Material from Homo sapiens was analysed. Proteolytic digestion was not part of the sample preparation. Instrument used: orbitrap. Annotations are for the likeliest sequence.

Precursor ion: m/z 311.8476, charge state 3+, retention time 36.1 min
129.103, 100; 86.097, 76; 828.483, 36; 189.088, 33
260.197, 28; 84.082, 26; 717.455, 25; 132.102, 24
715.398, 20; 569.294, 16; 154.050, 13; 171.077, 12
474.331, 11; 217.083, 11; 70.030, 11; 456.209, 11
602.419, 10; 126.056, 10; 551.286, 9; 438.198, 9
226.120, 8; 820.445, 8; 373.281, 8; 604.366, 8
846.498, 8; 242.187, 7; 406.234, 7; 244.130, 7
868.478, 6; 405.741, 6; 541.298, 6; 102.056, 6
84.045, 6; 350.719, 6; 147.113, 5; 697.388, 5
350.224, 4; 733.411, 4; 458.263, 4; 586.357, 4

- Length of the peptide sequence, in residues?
  Length: 8 residues.

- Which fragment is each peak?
  y1 132.102 | y2 260.197 | y3 373.281 | y4 474.331 | y5 602.419 | y6 717.455 | y7 846.498 | b2 217.083 | y2-H2O 242.187 | y6-H2O^2 350.224 | y6-NH3^2 350.719 | y7-H2O 828.483 | a2 189.088 | int DK 244.130 | int DKTI 458.263 | Imm-E-H2O 84.045 | Imm-K-NH3 84.082 | Imm-L/I 86.097 | Imm-E 102.056

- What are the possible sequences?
  - SEDKTIKI - confident, 98%

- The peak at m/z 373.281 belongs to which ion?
  Peak at m/z 373.281, assigned y3: the last 3 residues (IKI), charge 1+.

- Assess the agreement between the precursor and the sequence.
  With a calculated m/z of 311.8466, the error comes to +3.3 ppm.

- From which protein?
  POC1 centriolar protein homolog B (POC1B, Q8TC44), residues 163 to 170.

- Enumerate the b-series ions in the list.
  b2.